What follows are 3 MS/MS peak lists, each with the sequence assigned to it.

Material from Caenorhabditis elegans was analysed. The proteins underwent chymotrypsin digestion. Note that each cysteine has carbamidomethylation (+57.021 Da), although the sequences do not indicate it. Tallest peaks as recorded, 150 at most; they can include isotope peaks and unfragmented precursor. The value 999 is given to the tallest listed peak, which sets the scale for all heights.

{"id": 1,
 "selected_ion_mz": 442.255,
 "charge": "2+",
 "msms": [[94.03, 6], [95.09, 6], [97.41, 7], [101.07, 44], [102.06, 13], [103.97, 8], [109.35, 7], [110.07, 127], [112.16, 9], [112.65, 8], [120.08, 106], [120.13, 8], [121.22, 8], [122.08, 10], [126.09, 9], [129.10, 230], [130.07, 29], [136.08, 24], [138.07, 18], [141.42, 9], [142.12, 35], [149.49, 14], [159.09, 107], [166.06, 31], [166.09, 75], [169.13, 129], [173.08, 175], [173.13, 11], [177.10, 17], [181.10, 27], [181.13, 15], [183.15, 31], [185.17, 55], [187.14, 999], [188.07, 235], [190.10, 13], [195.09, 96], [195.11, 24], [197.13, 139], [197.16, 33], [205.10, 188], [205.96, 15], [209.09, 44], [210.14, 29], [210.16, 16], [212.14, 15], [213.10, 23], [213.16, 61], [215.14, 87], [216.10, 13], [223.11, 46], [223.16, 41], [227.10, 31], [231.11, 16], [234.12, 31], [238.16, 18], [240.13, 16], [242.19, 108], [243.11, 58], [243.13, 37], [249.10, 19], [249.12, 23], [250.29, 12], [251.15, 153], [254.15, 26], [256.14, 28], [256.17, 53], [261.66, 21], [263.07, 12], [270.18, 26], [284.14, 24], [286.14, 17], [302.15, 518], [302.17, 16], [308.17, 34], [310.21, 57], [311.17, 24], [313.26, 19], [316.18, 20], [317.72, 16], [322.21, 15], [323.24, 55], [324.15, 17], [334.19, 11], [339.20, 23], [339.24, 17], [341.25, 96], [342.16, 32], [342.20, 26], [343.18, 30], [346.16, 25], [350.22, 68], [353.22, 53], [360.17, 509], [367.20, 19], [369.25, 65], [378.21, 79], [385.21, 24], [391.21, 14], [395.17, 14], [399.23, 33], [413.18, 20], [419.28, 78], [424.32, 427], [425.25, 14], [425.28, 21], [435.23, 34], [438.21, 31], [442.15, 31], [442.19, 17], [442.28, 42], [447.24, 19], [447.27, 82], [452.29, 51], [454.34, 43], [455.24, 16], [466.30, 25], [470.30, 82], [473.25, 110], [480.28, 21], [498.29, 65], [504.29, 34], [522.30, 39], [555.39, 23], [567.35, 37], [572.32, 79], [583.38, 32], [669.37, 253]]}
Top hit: TLPVIHGF, probability 99%
PTMs: none | Theoretical neutral mass: 882.4963 Da | Precursor neutral mass: 882.495 Da
Explained peaks:
110.07: H immonium
120.08: F immonium
166.09: y1
187.14: a2
197.13: b2-H2O
205.10: y2-H2O
215.14: b2
223.11: y2
308.17: int(IHG)
310.21: int(LPV)
342.16: y3-H2O
350.22: int(VIH)
360.17: y3
447.27: int(PVIH)
455.24: y4-H2O
473.25: y4
504.29: int(PVIHG)
572.32: y5
669.37: y6

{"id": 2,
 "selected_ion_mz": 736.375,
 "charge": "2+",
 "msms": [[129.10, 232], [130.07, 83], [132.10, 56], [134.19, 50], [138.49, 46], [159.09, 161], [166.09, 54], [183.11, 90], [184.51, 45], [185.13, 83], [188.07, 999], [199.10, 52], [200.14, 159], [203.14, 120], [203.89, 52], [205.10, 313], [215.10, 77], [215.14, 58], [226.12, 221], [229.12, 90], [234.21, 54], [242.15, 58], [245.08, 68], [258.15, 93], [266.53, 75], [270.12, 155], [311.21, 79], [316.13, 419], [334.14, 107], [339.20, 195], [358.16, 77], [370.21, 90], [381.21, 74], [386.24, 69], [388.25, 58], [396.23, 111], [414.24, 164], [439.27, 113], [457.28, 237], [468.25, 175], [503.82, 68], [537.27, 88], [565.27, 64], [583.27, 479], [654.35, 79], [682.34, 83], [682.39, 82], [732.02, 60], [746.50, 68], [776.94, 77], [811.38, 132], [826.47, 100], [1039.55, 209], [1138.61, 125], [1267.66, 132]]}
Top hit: AKTGVPQIEDVEW, probability 99%
PTMs: none | Theoretical neutral mass: 1470.7355 Da | Precursor neutral mass: 1470.735 Da
Explained peaks:
159.09: W immonium
183.11: b2-NH3
200.14: b2
205.10: y1
258.15: int(TGV)
316.13: y2-H2O
334.14: y2
339.20: int(PQI)
358.16: int(IED)
386.24: int(KTGV)
439.27: b5-H2O
457.28: b5
468.25: int(PQIE)
583.27: int(PQIED)
682.39: b7
1039.55: b10
1138.61: b11
1267.66: b12

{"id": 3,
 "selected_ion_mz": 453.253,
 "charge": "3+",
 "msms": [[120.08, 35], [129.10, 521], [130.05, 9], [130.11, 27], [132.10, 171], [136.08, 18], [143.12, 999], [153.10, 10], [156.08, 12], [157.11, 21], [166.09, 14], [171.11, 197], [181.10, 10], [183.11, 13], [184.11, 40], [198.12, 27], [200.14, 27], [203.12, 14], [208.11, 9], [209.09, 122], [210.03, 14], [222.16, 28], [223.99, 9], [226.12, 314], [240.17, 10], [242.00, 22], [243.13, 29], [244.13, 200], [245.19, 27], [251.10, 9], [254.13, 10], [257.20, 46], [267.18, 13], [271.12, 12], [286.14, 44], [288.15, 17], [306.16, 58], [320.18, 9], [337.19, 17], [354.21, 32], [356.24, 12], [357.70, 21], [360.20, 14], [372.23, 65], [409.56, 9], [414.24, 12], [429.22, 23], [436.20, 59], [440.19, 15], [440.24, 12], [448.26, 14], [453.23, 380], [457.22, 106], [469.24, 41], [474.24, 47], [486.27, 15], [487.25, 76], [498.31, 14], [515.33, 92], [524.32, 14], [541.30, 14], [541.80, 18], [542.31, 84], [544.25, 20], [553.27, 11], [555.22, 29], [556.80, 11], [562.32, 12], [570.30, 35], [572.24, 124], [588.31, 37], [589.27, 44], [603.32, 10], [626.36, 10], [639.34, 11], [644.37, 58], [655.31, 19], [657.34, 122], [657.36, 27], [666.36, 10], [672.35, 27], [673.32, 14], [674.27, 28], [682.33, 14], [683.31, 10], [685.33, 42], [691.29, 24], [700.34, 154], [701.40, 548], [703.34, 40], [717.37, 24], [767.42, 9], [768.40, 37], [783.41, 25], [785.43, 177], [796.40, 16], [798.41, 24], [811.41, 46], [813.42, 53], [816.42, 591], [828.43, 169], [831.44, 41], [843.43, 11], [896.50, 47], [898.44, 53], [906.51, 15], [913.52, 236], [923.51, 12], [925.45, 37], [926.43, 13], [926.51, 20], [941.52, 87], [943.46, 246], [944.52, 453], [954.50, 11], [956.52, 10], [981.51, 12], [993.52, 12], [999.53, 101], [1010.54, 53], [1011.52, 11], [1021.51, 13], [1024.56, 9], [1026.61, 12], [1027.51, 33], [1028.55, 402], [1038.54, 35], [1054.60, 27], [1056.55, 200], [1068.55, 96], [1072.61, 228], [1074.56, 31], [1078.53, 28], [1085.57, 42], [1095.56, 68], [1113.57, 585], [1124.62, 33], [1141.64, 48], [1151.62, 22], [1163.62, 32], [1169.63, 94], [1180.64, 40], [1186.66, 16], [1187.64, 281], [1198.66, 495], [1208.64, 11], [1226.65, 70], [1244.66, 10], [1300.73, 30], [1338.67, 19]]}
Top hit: GLDKKDGERNIL, probability 99%
PTMs: none | Theoretical neutral mass: 1356.7361 Da | Precursor neutral mass: 1356.737 Da
Explained peaks:
132.10: y1
143.12: a2
153.10: b2-H2O
171.11: b2
244.13: int(DK)
245.19: y2
257.20: int(KK)
286.14: b3
320.18: b6-H2O^2
372.23: int(DKK)
414.24: b4
457.22: int(GERN)
487.25: int(DKKD)
498.31: y4-NH3
515.33: y4
524.32: b5-H2O
626.36: y5-H2O
644.37: y5
657.36: b6
701.40: y6
798.41: y7-H2O
816.42: y7
843.43: b8
926.51: y8-H2O
944.52: y8
981.51: b9-H2O
999.53: b9
1054.60: y9-H2O
1072.61: y9
1085.57: a10
1095.56: b10-H2O
1113.57: b10
1169.63: y10-H2O
1187.64: y10
1198.66: a11
1208.64: b11-H2O
1226.65: b11
1300.73: y11